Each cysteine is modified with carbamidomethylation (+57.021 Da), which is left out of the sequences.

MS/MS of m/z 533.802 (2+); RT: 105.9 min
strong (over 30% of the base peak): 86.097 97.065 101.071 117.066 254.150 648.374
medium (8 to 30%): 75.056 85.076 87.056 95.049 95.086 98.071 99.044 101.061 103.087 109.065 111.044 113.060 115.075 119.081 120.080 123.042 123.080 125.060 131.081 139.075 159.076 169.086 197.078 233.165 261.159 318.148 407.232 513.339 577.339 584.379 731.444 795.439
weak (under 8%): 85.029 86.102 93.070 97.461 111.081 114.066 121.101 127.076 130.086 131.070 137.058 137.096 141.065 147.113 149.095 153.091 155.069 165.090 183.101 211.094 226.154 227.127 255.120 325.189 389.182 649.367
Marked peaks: 86.097 = immonium L/I; 120.080 = immonium F; 130.086 = y1-NH3+; 131.081 = a2+; 141.065 = b2-H2O+; 147.113 = y1+; 159.076 = b2+; 254.150 = b3-H2O+; 318.148 = internal-GLM[Oxidation]; 389.182 = internal-AGLM[Oxidation]; 407.232 = y3+; 513.339 = y5-CH4SO+; 577.339 = y5+; 584.379 = y6-CH4SO+; 648.374 = y6+; 731.444 = y7-CH4SO+; 795.439 = y7+
Candidates, best first:
1. GTLFAGLM[Oxidation]IK [99%]
Modifications: oxidation on M8; Formula: C49H83N11O13S; Bond coverage: 6 of 9; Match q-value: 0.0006; Observed mass: 1065.589 Da; Order not fixed by the main ion series: G1-T2, G6-L7, M8-I9

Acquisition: Taxon: Chlamydomonas reinhardtii. Protein cleavage by trypsin. The spectra were recorded on Orbitrap Fusion.